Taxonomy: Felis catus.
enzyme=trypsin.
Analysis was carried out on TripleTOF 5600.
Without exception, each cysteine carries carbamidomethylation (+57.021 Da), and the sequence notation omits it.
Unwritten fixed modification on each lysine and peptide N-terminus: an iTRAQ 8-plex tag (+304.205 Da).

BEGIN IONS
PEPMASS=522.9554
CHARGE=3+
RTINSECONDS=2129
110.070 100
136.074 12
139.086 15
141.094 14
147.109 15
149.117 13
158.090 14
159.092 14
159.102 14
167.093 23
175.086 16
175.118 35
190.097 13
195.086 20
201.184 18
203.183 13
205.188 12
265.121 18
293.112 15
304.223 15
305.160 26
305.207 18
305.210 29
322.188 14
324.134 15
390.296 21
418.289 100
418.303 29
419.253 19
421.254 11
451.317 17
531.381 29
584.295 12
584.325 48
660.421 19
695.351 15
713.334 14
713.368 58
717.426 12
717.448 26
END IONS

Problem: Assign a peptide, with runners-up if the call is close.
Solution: LLEGHEYVFR, 99%

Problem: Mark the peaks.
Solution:
  110.07 immonium H
  136.07 immonium Y
  158.09 y1-NH3+
  167.09 int(GH-CO)
  175.12 y1+
  195.09 int(GH)
  265.12 int(EY-CO)
  293.11 int(EY)
  305.16 y2-NH3+
  322.19 y2+
  390.30 a1+
  418.30 b1+
  421.25 y3+
  531.38 b2+
  584.33 y4+
  660.42 b3+
  695.35 y5-H2O+
  713.37 y5+
  717.45 b4+

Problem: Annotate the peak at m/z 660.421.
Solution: The peak at m/z 660.421 comes from b3+, that is, the first 3 residues (LLE), charge 1+.